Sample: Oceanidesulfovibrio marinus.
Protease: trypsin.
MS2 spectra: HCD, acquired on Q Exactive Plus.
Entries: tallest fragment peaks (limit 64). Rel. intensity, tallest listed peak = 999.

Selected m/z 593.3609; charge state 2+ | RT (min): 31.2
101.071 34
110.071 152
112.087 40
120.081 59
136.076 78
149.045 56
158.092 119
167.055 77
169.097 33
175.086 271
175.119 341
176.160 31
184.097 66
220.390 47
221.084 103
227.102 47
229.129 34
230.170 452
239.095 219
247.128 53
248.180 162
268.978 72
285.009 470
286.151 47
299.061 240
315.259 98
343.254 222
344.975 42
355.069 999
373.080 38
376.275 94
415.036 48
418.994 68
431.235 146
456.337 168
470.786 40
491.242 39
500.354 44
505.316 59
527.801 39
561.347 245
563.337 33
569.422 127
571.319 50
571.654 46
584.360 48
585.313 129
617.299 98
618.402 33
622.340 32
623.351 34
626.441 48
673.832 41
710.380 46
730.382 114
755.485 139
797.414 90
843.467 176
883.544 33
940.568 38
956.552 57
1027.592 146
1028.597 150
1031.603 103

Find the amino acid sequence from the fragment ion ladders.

The neutral mass of the precursor (m/z 593.3609, 2+) is 1184.707 Da.

y ladder as read from the C-terminus, with water plus a proton (19.018) as the base:
y1 175.119: +156.101 = R
y(n) 431.235: +256.116 = perhaps Q + Q
y(n) 617.299: +186.064 = a gap that may be W, or A + D, or E + G (this step gives no order)
y(n) 730.382: +113.083 = L/I
y(n) 843.467: +113.085 = L/I
Interval from the last y ion to the full peptide (MH+): 342.25 = L/I with the terminal +229.16

b ladder as read from the N-terminus, with a proton (1.007) as the base:
b1 343.254: +342.247 = L/I with the terminal +229.16
b2 456.337: +113.083 = L/I
b3 569.422: +113.085 = L/I
b4 626.441: +57.019 = G
b5 755.485: +129.044 = E
b6 883.544: +128.059 = Q
b7 940.568: +57.024 = G
The last b ion falls 227.14 short of MH+ minus water, which corresponds to a gap that may be A + R, or L/I + N, or Q + V (this step gives no order)

Given the precursor mass, the b ion at 940.568 and the y ion at 175.119 break bonds that are 71.03 apart: A

Matched to (tmt)-LLIGEQGAR, 1184.708 Da calc. Caveat: nothing in these steps tells L from I.

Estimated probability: 0.99
Ions assigned:
101.07,immonium Q
112.09,immonium R-17
158.09,y1-17
175.12,y1
229.13,y2-17
230.17,tag ion
286.15,y3-17
315.26,a1
343.25,b1
431.24,y4
456.34,b2
569.42,b3
584.36,precursor-18(2+)
617.30,y6
626.44,b4
730.38,y7
755.49,b5
843.47,y8
883.54,b6
940.57,b7